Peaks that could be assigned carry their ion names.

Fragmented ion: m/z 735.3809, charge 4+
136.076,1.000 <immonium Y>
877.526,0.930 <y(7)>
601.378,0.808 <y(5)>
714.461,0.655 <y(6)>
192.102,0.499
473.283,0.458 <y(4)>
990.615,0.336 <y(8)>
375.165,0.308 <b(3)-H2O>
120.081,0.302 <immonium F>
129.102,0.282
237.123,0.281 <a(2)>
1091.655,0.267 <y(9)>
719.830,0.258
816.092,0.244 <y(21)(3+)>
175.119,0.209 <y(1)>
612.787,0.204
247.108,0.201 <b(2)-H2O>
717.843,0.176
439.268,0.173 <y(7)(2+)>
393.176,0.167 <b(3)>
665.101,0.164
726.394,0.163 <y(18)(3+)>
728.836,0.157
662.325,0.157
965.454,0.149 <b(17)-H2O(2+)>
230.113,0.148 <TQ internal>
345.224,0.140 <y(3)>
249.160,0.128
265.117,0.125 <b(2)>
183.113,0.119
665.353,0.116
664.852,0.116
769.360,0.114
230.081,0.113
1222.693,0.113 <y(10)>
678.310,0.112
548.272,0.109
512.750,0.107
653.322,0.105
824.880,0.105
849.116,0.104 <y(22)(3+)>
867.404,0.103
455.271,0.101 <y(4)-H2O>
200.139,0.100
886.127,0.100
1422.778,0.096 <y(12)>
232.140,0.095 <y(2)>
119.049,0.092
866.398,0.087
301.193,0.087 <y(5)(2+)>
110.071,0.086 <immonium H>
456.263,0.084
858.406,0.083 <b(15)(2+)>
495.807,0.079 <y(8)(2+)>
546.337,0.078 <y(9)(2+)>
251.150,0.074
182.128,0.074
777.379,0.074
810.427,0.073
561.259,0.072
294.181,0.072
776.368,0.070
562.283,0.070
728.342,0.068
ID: YTQVGPDHNRSFIAEMTIYIKQLGR picked at isotope +1, probability 0.90
PTMs: none
Elemental formula: C131H205N37O38S
Monoisotopic mass: 2936.4967 Da
Backbone bonds with an ion: 15 of 24
Species: Homo sapiens
Residues whose order the peaks leave open: Y1-T2, G5-D7, H8-I13, A14-E15

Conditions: The sample was obtained from Homo sapiens. Proteins were subjected to digestion with trypsin. Dissociation method: HCD.